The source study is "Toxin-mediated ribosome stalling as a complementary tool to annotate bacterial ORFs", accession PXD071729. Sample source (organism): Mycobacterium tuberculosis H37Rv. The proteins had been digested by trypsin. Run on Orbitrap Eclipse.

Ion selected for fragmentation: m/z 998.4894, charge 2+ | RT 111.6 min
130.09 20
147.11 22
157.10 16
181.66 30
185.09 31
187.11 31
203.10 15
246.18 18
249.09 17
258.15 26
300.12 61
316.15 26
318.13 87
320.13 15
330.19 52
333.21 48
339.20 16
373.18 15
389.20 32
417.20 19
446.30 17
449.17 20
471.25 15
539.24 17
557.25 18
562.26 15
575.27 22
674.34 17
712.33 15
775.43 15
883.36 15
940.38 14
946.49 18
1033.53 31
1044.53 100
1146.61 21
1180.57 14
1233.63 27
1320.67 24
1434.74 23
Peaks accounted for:
y8	946.49
y9 +S	1033.53
y10 +L	1146.61
y11 +S	1233.63
y12 +S	1320.67
y13 +N	1434.74
b2 +TM[Oxidation]	249.09
b3 +A	320.13
b4 +E	449.17
b5 +L	562.26
b2-CH4SO	185.09
Potential peptides:
1. TM[Oxidation]AELNSSLSQLNSTVER, confident, 99%
Formula: C80H138N24O33S | Monoisotopic mass: 1994.9579 Da | Precursor error: +3.2 ppm | Intensity explained: 23% | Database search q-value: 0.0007 | Neutral mass: 1994.964 Da | Order taken from the database: T1-M2, Q11-R18